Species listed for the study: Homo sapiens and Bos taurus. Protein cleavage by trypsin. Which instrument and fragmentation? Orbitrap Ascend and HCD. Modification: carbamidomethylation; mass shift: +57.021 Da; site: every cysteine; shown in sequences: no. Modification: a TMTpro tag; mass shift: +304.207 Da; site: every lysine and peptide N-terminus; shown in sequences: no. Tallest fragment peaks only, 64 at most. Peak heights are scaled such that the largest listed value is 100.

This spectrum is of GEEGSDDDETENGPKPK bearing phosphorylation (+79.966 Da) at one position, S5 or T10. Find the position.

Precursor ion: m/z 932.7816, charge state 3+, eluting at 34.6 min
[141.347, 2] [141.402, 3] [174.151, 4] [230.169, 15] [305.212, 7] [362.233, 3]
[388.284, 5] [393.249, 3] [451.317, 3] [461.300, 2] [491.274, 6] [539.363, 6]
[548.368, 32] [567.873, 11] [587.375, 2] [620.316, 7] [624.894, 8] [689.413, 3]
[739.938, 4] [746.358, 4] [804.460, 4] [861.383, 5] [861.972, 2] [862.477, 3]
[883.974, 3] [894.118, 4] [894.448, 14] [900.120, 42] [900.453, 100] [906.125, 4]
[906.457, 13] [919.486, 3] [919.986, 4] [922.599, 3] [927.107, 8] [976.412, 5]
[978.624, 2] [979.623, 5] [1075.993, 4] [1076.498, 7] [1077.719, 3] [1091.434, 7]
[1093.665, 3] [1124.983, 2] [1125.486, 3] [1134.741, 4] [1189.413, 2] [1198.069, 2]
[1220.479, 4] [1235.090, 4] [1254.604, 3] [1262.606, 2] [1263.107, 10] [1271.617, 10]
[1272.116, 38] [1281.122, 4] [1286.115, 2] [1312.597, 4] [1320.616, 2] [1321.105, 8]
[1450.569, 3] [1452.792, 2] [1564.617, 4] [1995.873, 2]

The observation of y8^2 at 739.938, y9^2 at 804.460 and y11^2 at 919.486 is consistent with S5 and inconsistent with T10. The modification resides on S5; written in full, GEEGS(+79.97)DDDETENGPKPK.

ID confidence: firm, 99%
Matched peaks:
m/z 451.317: y1
m/z 548.368: y2
m/z 1077.719: y4
m/z 539.363: y4^2
m/z 1134.741: y5
m/z 567.873: y5^2
m/z 624.894: y6^2
m/z 689.413: y7^2
m/z 739.938: y8^2
m/z 804.460: y9^2
m/z 861.972: y10^2
m/z 919.486: y11^2
m/z 362.233: b1
m/z 491.274: b2
m/z 620.316: b3
m/z 1189.413: b8
m/z 1124.983: b15^2
m/z 746.358: b5-98
m/z 861.383: b6-98
m/z 976.412: b7-98
m/z 1091.434: b8-98
m/z 1220.479: b9-98
m/z 1450.569: b11-98
m/z 1564.617: b12-98
m/z 1075.993: b15-98^2
m/z 900.120: p-98^3
m/z 927.107: p-17^3
m/z 587.375: internal-GPK
m/z 305.212: cleaved tag
m/z 862.477: y10^2+i
m/z 900.453: p-98^3+i
m/z 919.986: y11^2+i
m/z 1076.498: b15-98^2+i
m/z 1125.486: b15^2+i